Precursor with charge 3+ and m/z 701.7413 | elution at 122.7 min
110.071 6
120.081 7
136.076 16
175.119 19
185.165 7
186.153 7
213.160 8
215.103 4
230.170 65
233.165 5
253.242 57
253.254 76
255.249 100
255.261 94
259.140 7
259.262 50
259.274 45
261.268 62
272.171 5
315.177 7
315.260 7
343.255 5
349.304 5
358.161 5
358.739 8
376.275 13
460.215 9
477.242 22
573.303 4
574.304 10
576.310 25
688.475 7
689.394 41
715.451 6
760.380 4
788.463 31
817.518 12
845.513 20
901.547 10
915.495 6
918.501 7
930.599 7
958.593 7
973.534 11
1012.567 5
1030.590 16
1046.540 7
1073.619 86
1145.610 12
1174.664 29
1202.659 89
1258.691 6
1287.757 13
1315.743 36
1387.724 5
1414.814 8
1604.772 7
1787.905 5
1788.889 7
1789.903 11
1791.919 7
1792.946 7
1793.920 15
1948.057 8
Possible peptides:
  (+229.16)-K(+229.16)EEIDEIVLVGGSTR (confidence 99%)
Modifications: a TMT 6/10/11-plex tag on the N-terminus and a TMT 6/10/11-plex tag on K1 | Monoisotopic mass: 2102.1989 Da | Precursor error: +1.5 ppm | Cleavages seen: 10 of 14 | Measured neutral mass: 2102.202 Da | Residues the ladder does not order: K1-E2, G11-T14
Peak labels: y_1 175.12, y_5 477.24, y_6 576.31, y_7 689.39, y_8 788.46, y_9 901.55, y_10 1030.59, y_11 1145.61, y_11(2+) 573.30, y_12 1258.69, y_13 1387.72, b_2(2+) 358.74, b_3 845.51, b_4 958.59, b_5 1073.62, b_6 1202.66, b_7 1315.74, b_8 1414.81, y_2-17 259.14, y_5-17 460.22, y_10-18 1012.57, a_2 688.48, a_3 817.52, a_4 930.60, a_6 1174.66, a_7 1287.76, int EID 358.16, whole tag 230.17

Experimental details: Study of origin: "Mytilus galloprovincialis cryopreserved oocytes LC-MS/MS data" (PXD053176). The sample is from Mytilus galloprovincialis. Recorded for this sample: material: oocytes; multiplexed conditions: seawater control, DMSO 1.5 M, ethylene glycol 1.5 M, each cryoprotectant with flash freezing or monitored slow freezing; fraction: 4. Cleavage enzyme: trypsin. For these measurements the instrument was LTQ Orbitrap Elite.